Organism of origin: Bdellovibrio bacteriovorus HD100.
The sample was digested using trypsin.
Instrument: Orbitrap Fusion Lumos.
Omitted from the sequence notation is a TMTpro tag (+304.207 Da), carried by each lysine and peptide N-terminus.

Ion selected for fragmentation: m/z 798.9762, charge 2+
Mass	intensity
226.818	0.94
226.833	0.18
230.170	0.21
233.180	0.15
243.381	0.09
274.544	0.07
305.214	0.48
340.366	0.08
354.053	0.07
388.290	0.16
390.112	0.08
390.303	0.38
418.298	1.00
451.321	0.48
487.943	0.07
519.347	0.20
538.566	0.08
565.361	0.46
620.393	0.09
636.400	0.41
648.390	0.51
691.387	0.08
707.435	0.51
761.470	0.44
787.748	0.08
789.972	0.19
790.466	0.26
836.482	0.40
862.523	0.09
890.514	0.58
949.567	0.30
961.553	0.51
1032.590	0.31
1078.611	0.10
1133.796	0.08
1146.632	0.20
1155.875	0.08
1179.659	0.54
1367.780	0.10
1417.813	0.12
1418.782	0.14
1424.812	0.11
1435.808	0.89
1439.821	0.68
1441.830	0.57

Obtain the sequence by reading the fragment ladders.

Precursor (2+) at m/z 798.9762: neutral mass 1595.938 Da.

Reading from the C-terminal end, the y series starts at water plus a proton (19.018):
y1 451.321: +432.303 = K(+304.21)
y2 565.361: +114.040 = N
y3 636.400: +71.039 = A
y4 707.435: +71.035 = A
y5 836.482: +129.047 = E
y6 949.567: +113.085 = L/I
y7 1078.611: +129.044 = E
y8 1179.659: +101.048 = T
Going from the last y ion to the whole peptide (MH+): 417.29 = L/I with the terminal +304.21

b series (read from the N-terminus; start 1.007, a proton):
b1 418.298: +417.291 = L/I with the terminal +304.21
b2 519.347: +101.049 = T
b3 648.390: +129.043 = E
b4 761.470: +113.080 = L/I
b5 890.514: +129.044 = E
b6 961.553: +71.039 = A
b7 1032.590: +71.037 = A
b8 1146.632: +114.042 = N
What remains between the final b ion and the whole peptide (MH+, less water)? 432.30 = K(+304.21)

Match = ITELEAANK, mass (calc.) = 1595.938 Da. The steps do not tell L from I, so the letters chosen there are not shown by the ladders.

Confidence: 0.99
Labelled peaks:
305.214  whole tag
390.303  a1
418.298  b1
451.321  y1
519.347  b2
565.361  y2
620.393  a3
636.400  y3
648.390  b3
707.435  y4
761.470  b4
789.972  p-H2O^2
790.466  p-NH3^2
836.482  y5
862.523  a5
890.514  b5
949.567  y6
961.553  b6
1032.590  b7
1078.611  y7
1146.632  b8
1179.659  y8